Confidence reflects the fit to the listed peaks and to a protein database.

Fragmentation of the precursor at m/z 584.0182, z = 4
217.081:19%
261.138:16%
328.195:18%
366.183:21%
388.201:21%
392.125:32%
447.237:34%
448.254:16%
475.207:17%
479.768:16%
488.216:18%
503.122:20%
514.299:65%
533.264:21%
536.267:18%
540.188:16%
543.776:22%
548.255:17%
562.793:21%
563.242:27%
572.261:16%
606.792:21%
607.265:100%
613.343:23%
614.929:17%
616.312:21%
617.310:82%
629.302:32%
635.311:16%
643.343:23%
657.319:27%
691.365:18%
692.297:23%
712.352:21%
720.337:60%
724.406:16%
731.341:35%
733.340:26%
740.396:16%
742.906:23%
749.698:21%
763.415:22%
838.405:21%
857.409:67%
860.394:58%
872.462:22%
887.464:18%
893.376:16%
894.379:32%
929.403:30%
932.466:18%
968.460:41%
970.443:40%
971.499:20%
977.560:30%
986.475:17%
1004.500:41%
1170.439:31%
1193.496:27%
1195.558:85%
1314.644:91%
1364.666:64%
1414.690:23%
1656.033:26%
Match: KC[+57.0215]VDIDEC[+57.0215]TQVQHLC[+57.0215]SQGR
P(correct): 0.99
Mods: carbamidomethylation on C2, carbamidomethylation on C8 and carbamidomethylation on C15; Precursor mass error: +3.4 ppm; Species: Homo sapiens; Precursor neutral mass: 2332.044 Da
Matched peaks: 447.24: y(4), 607.27: y(5), 720.34: y(6), 857.41: y(7), 606.79: y(10)++, 657.32: y(11)++, 388.20: b(3), 616.31: b(5), 731.34: b(6), 860.39: b(7), 1195.56: y(10)-NH3, 261.14: a(2), 488.22: internal C[+57.0215]VDI

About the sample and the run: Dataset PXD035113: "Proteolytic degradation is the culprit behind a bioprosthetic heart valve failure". The sample comes from Homo sapiens. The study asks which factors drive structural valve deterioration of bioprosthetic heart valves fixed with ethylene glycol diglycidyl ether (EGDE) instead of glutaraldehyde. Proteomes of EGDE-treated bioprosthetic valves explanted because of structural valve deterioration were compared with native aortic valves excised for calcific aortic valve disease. Enzyme used for proteolysis: trypsin. The measurements were made on maXis.